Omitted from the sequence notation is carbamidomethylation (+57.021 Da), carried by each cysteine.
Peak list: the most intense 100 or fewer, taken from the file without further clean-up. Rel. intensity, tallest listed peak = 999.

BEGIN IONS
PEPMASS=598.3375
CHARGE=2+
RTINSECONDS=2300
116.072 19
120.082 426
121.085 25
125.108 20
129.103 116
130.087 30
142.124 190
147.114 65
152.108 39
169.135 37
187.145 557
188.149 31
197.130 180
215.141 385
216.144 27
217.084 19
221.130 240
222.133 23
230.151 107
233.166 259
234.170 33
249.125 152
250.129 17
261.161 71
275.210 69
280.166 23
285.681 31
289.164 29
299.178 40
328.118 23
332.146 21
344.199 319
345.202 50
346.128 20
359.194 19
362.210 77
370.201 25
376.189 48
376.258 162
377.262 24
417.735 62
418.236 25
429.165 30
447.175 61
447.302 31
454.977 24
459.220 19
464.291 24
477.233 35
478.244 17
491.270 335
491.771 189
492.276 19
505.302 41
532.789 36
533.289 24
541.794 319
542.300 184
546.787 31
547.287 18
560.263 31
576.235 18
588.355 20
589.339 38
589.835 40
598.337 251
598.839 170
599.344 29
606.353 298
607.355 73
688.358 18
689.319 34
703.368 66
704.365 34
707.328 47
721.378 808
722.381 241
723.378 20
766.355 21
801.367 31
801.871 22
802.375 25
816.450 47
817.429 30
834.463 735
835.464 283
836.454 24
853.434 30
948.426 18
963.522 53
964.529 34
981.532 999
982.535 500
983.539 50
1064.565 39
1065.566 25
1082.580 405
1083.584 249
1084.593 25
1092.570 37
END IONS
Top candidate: ITFIDTETKK
ID confidence: confident
Molecular formula: C54H90N12O18
Calculated mass: 1194.6496 Da
Precursor mass error: +9.1 ppm
Taxon: Homo sapiens
Residues the ladder does not order: none
Fragment assignments: y1 (147.114) | y2 (275.210) | y3 (376.258) | y4 (505.302) | y5 (606.353) | y6 (721.378) | y7 (834.463) | y7^2+ (417.735) | y8 (981.532) | y8^2+ (491.270) | y9 (1082.580) | y9^2+ (541.794) | b2 (215.141) | b3 (362.210) | y1-H2O (129.103) | y1-NH3 (130.087) | y6-H2O (703.368) | y7-H2O (816.450) | y7-NH3 (817.429) | y8-H2O (963.522) | y9-H2O (1064.565) | y9-H2O^2+ (532.789) | b2-H2O (197.130) | b3-H2O (344.199) | a2 (187.145) | precursor^2+ (598.337) | internal DT (217.084) | internal TF-CO (221.130) | internal TK (230.151) | internal FI-CO (233.166) | internal TF (249.125) | internal FI (261.161) | internal DTE-H2O (328.118) | internal TET (332.146) | internal DTE (346.128) | internal ETK (359.194) | internal FID (376.189) | internal DTET (447.175) | imm. F (120.082) | imm. F iso1 (121.085) | a2 iso1 (188.149) | b2 iso1 (216.144) | internal TF-CO iso1 (222.133) | internal FI-CO iso1 (234.170) | internal TF iso1 (250.129) | b3-H2O iso1 (345.202) | y3 iso1 (377.262) | y7^2+ iso1 (418.236) | y8^2+ iso1 (491.771) | y8^2+ iso2 (492.276) | y9-H2O^2+ iso1 (533.289) | y9^2+ iso1 (542.300) | precursor^2+ iso1 (598.839) | precursor^2+ iso2 (599.344) | y5 iso1 (607.355) | y6-H2O iso1 (704.365) | y6 iso1 (722.381) | y6 iso2 (723.378) | y7 iso1 (835.464) | y8-H2O iso1 (964.529) | y8 iso1 (982.535) | y8 iso2 (983.539) | y9-H2O iso1 (1065.566) | y9 iso1 (1083.584) | y9 iso2 (1084.593)

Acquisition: Sample from Homo sapiens. Cleavage enzyme: trypsin. Note that fragmentation was by HCD.